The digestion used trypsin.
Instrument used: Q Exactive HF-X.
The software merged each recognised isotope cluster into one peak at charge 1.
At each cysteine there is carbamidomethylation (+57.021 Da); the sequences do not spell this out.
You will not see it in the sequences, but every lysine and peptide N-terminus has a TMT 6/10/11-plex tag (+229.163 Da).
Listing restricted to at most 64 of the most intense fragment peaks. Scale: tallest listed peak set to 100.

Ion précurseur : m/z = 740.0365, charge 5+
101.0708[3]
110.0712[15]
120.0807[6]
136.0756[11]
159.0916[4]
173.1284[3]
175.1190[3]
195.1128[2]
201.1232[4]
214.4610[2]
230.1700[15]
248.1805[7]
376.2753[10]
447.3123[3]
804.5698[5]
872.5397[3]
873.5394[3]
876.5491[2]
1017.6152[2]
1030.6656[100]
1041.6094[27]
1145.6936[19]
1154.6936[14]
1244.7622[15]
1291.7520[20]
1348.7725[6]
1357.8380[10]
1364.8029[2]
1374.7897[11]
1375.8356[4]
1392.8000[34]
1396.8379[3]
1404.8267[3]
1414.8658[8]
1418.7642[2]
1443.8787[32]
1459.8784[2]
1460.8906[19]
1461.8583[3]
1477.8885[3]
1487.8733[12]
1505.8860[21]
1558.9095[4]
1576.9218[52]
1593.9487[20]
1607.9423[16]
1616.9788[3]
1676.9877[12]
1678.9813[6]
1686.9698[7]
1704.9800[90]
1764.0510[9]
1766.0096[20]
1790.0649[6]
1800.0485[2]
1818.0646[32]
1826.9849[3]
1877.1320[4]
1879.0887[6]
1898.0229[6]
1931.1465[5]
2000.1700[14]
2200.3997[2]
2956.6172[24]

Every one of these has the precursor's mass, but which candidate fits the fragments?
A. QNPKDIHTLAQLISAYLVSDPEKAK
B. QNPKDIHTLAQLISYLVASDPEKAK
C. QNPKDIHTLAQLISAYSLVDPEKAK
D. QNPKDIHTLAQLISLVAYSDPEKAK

C, peptide QNPKDIHTLAQLISAYSLVDPEKAK. Ion matches (b and y): 18 for A, 17 for B, 20 for C and 17 for D.

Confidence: 99%
Matched peaks:
m/z 101.0708: immonium Q
m/z 110.0712: immonium H
m/z 136.0756: immonium Y
m/z 173.1284: internal-IS-28
m/z 201.1232: internal-IS
m/z 230.1700: intact tag
m/z 376.2753: y1
m/z 447.3123: y2
m/z 804.5698: y3
m/z 1030.6656: y5
m/z 1041.6094: b5
m/z 1145.6936: y6
m/z 1154.6936: b6
m/z 1244.7622: y7
m/z 1291.7520: b7
m/z 1357.8380: y8
m/z 1364.8029: a8
m/z 1374.7897: b8-18
m/z 1392.8000: b8
m/z 1477.8885: a9
m/z 1487.8733: b9-18
m/z 1505.8860: b9
m/z 1558.9095: b10-18
m/z 1576.9218: b10
m/z 1607.9423: y10
m/z 1676.9877: a11
m/z 1678.9813: y11
m/z 1686.9698: b11-18
m/z 1704.9800: b11
m/z 1766.0096: y12
m/z 1790.0649: a12
m/z 1800.0485: b12-18
m/z 1818.0646: b12
m/z 1879.0887: y13
m/z 1931.1465: b13
m/z 2000.1700: b14-18